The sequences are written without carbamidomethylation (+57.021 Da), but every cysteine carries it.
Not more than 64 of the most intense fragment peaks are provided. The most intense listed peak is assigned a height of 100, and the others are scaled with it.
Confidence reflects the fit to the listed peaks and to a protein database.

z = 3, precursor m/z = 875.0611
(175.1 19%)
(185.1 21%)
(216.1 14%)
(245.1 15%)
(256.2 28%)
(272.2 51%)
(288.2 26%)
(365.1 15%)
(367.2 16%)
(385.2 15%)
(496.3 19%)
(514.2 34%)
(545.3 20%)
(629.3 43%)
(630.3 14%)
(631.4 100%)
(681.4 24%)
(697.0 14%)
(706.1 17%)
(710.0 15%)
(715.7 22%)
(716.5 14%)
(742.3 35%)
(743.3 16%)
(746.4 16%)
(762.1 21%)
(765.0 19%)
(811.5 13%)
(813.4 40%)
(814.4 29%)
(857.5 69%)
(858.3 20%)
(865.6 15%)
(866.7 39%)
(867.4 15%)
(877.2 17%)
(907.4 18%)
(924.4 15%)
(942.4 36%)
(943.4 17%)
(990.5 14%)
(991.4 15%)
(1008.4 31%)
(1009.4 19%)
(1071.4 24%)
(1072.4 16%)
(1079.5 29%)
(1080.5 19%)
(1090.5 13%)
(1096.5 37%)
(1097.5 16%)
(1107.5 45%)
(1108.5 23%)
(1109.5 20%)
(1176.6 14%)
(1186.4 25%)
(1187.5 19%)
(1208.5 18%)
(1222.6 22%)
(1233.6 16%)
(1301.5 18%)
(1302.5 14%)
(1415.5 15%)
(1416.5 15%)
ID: ASNGNAR[Label:13C(6)15N(4)]PETVTNDDEEALDEETK[Label:13C(6)15N(2)] 99%
PTMs: a heavy SILAC label on R7 and a heavy SILAC label on K24
Formula: C91[13C]12H165N25[15N]6O48
Precursor error: -1.3 ppm
Explained intensity: 46%
Taxon: Homo sapiens
Identified fragments: a3 = 245.1 | y2 = 256.2 | y3-H2O = 367.2 | y3 = 385.2 | y4 = 514.2 | y5 = 629.3 | y5 13C = 630.3 | b7 = 681.4 | y6 = 742.3 | y6 13C = 743.3 | y7 = 813.4 | b9 = 907.4 | y8-H2O = 924.4 | y8 = 942.4 | y8 13C = 943.4 | b10-H2O = 990.5 | b10-NH3 = 991.4 | b10 = 1008.4 | b10 13C = 1009.4 | y9 = 1071.4 | y9 13C = 1072.4 | y19++ or b11-NH3 = 1090.5 | b11 = 1107.5 | b11 13C = 1108.5 | y10 = 1186.4 | y10 13C = 1187.5 | b12 = 1208.5 | y11 = 1301.5 | y11 13C = 1302.5 | y12 = 1415.5 | y12 13C = 1416.5

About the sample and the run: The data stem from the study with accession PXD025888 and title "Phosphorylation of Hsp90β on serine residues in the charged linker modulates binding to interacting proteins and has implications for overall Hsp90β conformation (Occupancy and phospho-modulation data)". The sample was taken from Homo sapiens. The instrument used was Orbitrap Fusion. The fragment scans are low resolution (about ±0.5 m/z).